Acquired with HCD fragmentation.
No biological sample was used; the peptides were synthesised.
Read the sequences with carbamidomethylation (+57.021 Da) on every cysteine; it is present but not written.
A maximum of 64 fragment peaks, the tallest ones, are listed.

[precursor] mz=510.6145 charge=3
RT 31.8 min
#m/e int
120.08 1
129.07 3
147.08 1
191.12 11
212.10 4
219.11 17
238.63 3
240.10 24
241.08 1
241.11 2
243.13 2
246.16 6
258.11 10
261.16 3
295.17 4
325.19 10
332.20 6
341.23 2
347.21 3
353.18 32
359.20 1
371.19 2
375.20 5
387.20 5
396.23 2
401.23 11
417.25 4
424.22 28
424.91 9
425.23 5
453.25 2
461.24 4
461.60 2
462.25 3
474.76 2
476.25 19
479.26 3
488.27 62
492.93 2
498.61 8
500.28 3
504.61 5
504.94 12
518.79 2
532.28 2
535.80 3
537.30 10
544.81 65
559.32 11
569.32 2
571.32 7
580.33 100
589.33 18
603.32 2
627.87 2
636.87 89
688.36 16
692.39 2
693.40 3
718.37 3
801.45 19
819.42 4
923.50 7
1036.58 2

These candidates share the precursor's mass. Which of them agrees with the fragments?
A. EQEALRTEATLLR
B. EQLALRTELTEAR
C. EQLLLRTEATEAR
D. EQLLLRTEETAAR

Candidate B.

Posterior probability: 99%
Identified fragments: 580.33 = y10++ | 636.87 = y11++ | 544.81 = y9++ | 488.27 = y8++ | 353.18 = b3-H2O | 424.22 = b4-H2O | 240.10 = b2-H2O | 476.25 = y4 | 589.33 = y5 | 504.94 = p-NH3+++ | 537.30 = b5-H2O | 258.11 = b2 | 424.91 = y11+++ | 923.50 = b8-H2O | 571.32 = y5-H2O | 246.16 = y2 | 504.61 = p-H2O+++ | 375.20 = y3 | 387.20 = int(RTE) | 819.42 = y7 | 295.17 = y5++ | 462.25 = b8-H2O++ | 238.63 = y4++ | 535.80 = y9-H2O++ | 479.26 = y8-H2O++ | 693.40 = b6-H2O | 500.28 = int(LRTE) | 718.37 = y6 | 347.21 = b6-H2O++ | 627.87 = y11-H2O++ | 243.13 = int(EL) | 371.19 = b3 | 518.79 = b9-H2O++ | 341.23 = int(ALR) | 569.32 = b10-H2O++ | 1036.58 = b9-H2O | 692.39 = y12-NH3++